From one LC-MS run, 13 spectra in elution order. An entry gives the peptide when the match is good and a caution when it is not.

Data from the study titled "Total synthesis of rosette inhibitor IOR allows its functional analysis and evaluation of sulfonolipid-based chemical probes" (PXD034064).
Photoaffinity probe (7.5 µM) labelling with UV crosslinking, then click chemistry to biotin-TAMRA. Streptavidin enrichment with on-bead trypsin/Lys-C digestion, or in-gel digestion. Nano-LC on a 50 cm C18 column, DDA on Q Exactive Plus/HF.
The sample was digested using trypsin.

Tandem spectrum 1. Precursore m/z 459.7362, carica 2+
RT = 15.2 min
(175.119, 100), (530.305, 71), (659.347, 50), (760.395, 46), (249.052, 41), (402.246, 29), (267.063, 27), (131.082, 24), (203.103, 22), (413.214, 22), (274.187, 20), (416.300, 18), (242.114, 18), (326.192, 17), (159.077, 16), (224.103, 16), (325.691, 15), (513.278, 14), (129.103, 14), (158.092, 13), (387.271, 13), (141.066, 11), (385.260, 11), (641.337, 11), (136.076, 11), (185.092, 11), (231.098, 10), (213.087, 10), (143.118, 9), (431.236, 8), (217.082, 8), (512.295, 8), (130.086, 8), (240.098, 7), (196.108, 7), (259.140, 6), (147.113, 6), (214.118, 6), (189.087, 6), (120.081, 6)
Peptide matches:
1. GTTEQQVR - 98%
Annotated peaks: y1 175.119, y2 274.187, y3 402.246, y4 530.305, y5 659.347, y6 760.395, b2 159.077, y1-NH3 158.092, y4-H2O 512.295, y4-NH3 513.278, y5-H2O 641.337, b2-H2O 141.066, b3-H2O 242.114, a2 131.082, int(TT-H2O) 185.092, int(TT) 203.103, int(TE-H2O) 213.087, int(TE) 231.098

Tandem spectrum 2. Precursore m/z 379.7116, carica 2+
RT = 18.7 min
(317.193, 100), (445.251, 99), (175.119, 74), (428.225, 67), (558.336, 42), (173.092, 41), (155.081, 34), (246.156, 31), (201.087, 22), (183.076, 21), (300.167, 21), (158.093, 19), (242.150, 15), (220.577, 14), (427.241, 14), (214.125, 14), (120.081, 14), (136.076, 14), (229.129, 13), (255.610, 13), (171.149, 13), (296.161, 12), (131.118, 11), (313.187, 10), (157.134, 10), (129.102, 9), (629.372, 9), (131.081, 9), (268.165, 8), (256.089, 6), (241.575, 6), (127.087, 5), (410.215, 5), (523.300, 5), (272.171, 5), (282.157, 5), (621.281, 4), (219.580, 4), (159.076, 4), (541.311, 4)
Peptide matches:
1. EALQAAR - 98%
Annotated peaks: y1 175.119, y2 246.156, y3 317.193, y4 445.251, y5 558.336, y6 629.372, b2 201.087, y1-NH3 158.093, y2-NH3 229.129, y3-NH3 300.167, y4-H2O 427.241, y4-NH3 428.225, y5-NH3 541.311, b2-H2O 183.076, b3-H2O 296.161, a2 173.092, int(LQ) 242.150, int(ALQ) 313.187

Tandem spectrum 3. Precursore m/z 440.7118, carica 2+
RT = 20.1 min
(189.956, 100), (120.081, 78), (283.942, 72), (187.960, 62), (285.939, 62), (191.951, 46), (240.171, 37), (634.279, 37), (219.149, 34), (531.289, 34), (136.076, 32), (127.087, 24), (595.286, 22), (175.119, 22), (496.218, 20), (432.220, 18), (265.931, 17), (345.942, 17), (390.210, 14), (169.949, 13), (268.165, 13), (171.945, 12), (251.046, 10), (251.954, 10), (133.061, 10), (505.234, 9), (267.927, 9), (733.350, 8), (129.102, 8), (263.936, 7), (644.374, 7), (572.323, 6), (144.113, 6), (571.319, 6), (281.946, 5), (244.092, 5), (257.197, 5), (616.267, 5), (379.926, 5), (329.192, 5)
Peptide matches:
1. FVEDNTR - 90%
Annotated peaks: y1 175.119, y3 390.210, y4 505.234, y5 634.279, y6 733.350, y5-H2O 616.267, a2 219.149, immonium F 120.081

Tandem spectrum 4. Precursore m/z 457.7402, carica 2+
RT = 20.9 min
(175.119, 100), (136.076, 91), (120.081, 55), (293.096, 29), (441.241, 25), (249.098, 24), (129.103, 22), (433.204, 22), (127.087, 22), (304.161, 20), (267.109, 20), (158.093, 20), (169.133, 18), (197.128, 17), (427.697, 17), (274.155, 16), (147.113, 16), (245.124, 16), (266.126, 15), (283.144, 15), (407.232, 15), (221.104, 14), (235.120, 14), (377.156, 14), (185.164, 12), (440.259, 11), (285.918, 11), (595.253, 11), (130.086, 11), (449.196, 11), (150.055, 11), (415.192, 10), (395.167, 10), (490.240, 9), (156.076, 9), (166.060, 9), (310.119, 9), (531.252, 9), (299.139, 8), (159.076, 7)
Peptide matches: unknown

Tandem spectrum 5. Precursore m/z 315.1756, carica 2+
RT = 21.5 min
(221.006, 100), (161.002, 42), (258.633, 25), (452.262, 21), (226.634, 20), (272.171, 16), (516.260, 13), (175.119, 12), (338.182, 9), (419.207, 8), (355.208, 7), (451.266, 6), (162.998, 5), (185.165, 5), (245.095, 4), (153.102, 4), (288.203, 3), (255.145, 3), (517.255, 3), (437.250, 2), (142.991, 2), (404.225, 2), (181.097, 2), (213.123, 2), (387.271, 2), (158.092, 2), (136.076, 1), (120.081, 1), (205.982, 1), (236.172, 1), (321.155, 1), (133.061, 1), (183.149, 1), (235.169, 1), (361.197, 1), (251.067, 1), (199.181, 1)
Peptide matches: no reliable match

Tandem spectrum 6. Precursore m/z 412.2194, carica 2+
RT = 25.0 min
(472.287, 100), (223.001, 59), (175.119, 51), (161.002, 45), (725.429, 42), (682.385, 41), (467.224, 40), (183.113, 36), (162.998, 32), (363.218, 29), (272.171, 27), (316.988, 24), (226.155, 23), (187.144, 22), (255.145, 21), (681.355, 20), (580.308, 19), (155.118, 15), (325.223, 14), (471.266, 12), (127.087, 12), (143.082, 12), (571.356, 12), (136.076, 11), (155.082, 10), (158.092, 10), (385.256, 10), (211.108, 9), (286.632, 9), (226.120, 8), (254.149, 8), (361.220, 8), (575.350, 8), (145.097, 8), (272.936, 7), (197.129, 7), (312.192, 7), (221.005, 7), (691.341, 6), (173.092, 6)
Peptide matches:
1. AATLYER - 75%
Annotated peaks: y1 175.119, y3 467.224, y4 580.308, y5 681.355, b2 143.082, y1-NH3 158.092, b3-H2O 226.120, immonium Y 136.076

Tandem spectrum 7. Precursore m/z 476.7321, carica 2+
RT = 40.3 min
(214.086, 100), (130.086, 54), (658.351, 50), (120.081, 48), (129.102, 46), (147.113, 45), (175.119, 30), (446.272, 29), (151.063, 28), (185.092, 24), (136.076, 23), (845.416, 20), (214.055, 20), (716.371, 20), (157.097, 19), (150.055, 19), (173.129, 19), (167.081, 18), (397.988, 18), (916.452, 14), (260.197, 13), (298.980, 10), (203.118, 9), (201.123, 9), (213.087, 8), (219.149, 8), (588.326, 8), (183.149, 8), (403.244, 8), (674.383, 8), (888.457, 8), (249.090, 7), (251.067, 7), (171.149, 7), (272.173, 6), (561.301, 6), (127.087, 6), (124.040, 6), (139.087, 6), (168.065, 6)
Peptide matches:
1. FM[Oxidation]PDISAR - 80%
Annotated peaks: y1 175.119, y4 446.272, y5 561.301, y6 658.351, immonium F 120.081

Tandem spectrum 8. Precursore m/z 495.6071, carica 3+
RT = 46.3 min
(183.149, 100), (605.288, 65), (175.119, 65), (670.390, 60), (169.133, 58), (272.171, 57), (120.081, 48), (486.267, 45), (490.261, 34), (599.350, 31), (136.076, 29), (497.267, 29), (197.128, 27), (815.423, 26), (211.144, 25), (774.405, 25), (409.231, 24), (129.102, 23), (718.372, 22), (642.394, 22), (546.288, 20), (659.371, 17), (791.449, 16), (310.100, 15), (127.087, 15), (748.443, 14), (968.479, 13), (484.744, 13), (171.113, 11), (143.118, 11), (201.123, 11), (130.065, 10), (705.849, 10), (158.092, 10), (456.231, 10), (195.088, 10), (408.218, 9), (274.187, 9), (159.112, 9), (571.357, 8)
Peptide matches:
1. LRSEIAPIDSVER - 98%
Annotated peaks: y1 175.119, y4 490.261, y5 605.288, y6 718.372, y7 815.423, y7 2+ 408.218, b4 486.267, b5 599.350, b6 670.390, y1-NH3 158.092, b2-NH3 2+ 127.087, a5 571.357, a6 642.394

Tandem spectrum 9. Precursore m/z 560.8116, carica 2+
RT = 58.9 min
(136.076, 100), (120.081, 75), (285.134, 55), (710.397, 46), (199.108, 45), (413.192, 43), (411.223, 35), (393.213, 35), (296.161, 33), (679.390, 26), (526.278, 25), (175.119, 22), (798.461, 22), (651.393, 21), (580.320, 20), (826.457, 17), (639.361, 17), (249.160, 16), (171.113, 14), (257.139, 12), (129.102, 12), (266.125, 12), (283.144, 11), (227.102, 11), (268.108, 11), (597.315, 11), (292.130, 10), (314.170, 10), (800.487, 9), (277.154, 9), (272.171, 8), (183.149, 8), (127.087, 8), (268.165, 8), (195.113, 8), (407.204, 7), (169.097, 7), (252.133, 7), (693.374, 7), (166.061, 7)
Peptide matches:
1. FHQLLAPPTP - 95%
Annotated peaks: y3 314.170, y4 411.223, b2 285.134, b3 413.192, b4 526.278, b5 639.361, b6 710.397, y2-H2O 199.108, y3-H2O 296.161, y4-H2O 393.213, b6-NH3 693.374, a2 257.139, int(AP) 169.097, int(PP) 195.113, int(HQ) 266.125, immonium F 120.081

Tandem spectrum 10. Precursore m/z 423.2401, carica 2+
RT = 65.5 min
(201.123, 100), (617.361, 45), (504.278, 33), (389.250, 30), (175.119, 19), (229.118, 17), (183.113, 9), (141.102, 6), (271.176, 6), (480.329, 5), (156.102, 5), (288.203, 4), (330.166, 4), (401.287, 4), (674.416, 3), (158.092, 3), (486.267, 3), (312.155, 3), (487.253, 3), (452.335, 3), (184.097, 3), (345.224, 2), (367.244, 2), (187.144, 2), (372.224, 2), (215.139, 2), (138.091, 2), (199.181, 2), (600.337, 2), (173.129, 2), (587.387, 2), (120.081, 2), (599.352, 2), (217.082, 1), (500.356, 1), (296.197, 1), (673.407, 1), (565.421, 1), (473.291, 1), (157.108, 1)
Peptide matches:
1. DLLDTLR - 90%
Annotated peaks: y1 175.119, y2 288.203, y3 389.250, y4 504.278, y5 617.361, b2 229.118, y1-H2O 157.108, y1-NH3 158.092, y2-NH3 271.176, y3-NH3 372.224, y4-H2O 486.267, y4-NH3 487.253, y5-H2O 599.352, y5-NH3 600.337, a2 201.123, int(TL-CO) 187.144, int(TL) 215.139, int(DT) 217.082, int(LDT-H2O) 312.155, int(LDT) 330.166

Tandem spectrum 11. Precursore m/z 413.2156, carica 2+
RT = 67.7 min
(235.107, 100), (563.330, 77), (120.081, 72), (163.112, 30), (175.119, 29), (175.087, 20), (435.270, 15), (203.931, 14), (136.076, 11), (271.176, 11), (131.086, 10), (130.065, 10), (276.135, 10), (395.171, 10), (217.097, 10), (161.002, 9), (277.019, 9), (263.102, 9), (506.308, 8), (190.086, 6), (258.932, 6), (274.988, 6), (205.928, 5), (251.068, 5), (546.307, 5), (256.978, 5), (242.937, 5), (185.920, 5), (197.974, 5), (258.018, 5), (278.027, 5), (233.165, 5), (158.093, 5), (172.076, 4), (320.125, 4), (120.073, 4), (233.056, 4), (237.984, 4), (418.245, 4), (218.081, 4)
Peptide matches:
1. DFGAFLR - 70%
Annotated peaks: y1 175.119, y3 435.270, y4 506.308, y5 563.330, b2 263.102, b3 320.125, y1-NH3 158.093, y2-NH3 271.176, y3-NH3 418.245, y5-NH3 546.307, a2 235.107, int(FGA) 276.135, immonium F 120.081

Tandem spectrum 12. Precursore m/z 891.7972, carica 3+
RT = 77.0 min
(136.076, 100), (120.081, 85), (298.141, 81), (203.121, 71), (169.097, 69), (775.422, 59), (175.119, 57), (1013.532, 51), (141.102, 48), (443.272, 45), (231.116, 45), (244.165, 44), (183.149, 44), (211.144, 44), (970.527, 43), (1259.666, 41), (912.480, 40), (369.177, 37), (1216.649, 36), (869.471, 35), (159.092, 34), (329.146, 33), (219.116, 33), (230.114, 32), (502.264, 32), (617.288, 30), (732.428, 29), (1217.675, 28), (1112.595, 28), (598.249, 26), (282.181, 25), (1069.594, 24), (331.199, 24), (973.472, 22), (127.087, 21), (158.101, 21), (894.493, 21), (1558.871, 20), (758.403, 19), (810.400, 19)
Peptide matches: not identified

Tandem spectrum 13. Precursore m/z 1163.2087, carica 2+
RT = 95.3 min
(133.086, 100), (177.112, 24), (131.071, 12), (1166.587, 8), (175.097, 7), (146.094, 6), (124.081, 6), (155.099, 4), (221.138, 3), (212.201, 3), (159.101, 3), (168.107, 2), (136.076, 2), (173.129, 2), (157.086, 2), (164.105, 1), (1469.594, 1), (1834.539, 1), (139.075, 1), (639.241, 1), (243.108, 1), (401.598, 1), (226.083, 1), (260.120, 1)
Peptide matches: unidentified